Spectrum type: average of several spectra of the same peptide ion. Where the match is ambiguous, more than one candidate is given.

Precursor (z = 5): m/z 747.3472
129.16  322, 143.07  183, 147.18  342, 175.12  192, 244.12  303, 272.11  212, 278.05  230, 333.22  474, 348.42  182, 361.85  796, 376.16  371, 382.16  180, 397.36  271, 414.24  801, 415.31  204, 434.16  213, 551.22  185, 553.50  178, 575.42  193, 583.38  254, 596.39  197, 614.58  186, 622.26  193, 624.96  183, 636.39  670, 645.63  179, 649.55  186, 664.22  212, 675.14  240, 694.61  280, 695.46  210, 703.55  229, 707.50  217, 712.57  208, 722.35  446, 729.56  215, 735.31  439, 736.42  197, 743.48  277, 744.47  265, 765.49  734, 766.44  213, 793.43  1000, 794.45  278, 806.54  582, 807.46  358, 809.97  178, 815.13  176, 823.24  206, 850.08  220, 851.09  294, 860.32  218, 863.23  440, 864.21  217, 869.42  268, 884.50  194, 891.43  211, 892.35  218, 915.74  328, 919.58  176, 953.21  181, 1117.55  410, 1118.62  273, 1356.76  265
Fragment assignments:
y1 +K	147.18
y4 +SSL	434.16
y6 +SD	636.39
y7 +V	735.31
y8 +A	806.54
y9 +I	919.58
y11 +PT	1117.55
y14 +PAA	1356.76
y17++ +HHH	884.50
y23+++	823.24
b4	414.24
b7++ +PAT[Phospho]	382.16
b9 +GA	891.43
b7-H3PO4++	333.22
b8-H3PO4	722.35
b8-H3PO4++	361.85
b9-H3PO4	793.43
b9-H3PO4++	397.36
a1 or y1-H2O	129.16
b16++ or y24-H3PO4+++	851.09
y25+++ or y26-H3PO4+++	915.74
b4 iso1	415.31
y7 iso1	736.42
b9-H3PO4 iso1	794.45
y8 iso1	807.46
y11 iso1	1118.62
Candidate peptides:
#1 RGEAPAT[Phospho]GAPPT[Phospho]PQ[Deamidated]AHHQHHHPAAPTIAVSDSSLK (45%)
#2 RGEAPAT[Phospho]GAPPT[Phospho]PQAHHQ[Deamidated]HHHPAAPTIAVSDSSLK (45%)
Localization is not certain.

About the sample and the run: The sample is from Zea mays. The technique used to fragment the peptides was HCD. MS2 resolution: low (0.5 m/z tolerance).